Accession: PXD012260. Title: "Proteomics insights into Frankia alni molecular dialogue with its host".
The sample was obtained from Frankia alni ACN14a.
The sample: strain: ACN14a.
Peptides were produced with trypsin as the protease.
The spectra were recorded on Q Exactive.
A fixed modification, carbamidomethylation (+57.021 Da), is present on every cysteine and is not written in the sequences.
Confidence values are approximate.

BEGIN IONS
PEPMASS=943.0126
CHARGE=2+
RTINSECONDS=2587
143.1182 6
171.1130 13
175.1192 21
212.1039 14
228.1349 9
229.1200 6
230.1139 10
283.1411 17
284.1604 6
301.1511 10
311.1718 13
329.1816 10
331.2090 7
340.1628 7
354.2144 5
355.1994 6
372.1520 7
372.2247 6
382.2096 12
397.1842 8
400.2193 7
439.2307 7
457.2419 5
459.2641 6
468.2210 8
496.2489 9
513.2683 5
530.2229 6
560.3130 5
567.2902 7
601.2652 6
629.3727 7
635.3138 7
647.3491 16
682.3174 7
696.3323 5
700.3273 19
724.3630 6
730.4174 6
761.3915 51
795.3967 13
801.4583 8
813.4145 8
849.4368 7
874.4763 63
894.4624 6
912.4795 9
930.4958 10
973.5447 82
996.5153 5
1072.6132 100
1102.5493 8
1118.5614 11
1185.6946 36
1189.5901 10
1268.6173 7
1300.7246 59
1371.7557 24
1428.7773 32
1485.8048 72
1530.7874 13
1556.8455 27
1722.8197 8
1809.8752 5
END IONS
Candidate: VAGTAGGADIVVINSTQGVR, probability 99%
Theoretical neutral mass: 1884.0065 Da | Explained intensity: 80% | Protein: Short-chain type dehydrogenase/reductase (FRAAL6245, Q0RCF7) | Location: 142-161 | Neutral mass: 1884.011 Da | Order not shown by the fragments: V1-A2, G18-V19
Peaks accounted for:
143.1182  a2
171.1130  b2
175.1192  y1
212.1039  int. TQ-H2O
228.1349  b3
229.1200  int. DI
230.1139  int. TQ
301.1511  int. AGTA
311.1718  b4-H2O
329.1816  b4
331.2090  y3
372.2247  a5
382.2096  b5-H2O
400.2193  b5
439.2307  b6-H2O
457.2419  b6
459.2641  y4
496.2489  b7-H2O
560.3130  y5
567.2902  b8-H2O
647.3491  y6
682.3174  b9-H2O
700.3273  b9
761.3915  y7
795.3967  b10-H2O
813.4145  b10
874.4763  y8
894.4624  b11-H2O
912.4795  b11
973.5447  y9
1072.6132  y10
1185.6946  y11
1300.7246  y12
1371.7557  y13
1428.7773  y14
1485.8048  y15
1556.8455  y16